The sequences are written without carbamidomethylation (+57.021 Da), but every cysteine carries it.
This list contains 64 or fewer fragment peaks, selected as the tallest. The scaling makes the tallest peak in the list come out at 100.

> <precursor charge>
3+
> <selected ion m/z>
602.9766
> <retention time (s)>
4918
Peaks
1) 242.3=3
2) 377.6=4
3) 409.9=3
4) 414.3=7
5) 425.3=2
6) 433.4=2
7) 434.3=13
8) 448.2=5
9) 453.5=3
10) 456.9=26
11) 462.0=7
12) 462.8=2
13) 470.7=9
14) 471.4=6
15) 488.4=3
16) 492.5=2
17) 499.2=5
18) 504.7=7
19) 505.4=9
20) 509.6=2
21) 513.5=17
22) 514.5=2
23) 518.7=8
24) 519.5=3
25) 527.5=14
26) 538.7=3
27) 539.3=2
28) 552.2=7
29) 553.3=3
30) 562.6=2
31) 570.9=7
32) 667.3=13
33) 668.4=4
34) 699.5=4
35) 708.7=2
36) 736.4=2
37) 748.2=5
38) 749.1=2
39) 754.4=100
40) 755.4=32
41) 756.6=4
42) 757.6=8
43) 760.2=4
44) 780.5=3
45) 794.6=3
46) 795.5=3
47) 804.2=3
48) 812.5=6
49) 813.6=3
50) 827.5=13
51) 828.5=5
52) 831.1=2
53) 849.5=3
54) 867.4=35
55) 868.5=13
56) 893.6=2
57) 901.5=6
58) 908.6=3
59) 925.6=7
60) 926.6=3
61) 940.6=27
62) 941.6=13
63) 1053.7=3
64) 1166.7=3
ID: LKLDQNDLISDFEEK
Certainty: very strong
Chemical formula: C79H127N19O29; Error: +1.8 ppm; Explained intensity: 63%; Backbone bonds with an ion: 7 of 14; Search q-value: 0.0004; Precursor neutral mass: 1805.908 Da
Peak assignments: 552.2 (y4+); 667.3 (y5+); 754.4 (y6+); 867.4 (y7+); 434.3 (y7++); 242.3 (b2+); 827.5 (b7+); 414.3 (b7++); 940.6 (b8+); 470.7 (b8++); 1053.7 (b9+); 527.5 (b9++); 570.9 (b10++); 831.1 (b14++); 736.4 (y6-H2O+); 757.6 (b13-H2O++); 553.3 (y4+ iso1); 668.4 (y5+ iso1); 755.4 (y6+ iso1); 828.5 (b7+ iso1); 868.5 (y7+ iso1); 941.6 (b8+ iso1)

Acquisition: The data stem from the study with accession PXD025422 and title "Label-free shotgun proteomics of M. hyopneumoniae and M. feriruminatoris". Organisms in this study: Mesomycoplasma hyopneumoniae 232 and Mycoplasma feriruminatoris. Sample details: strain: 232; material: cells; medium: Hayflick medium without glucose with 0.5% sodium pyruvate; time: 48 h growth. The digestion used trypsin. The measurements used LTQ Orbitrap Velos as the mass spectrometer and CID for fragmentation. Fragment m/z values are accurate only to about 0.5.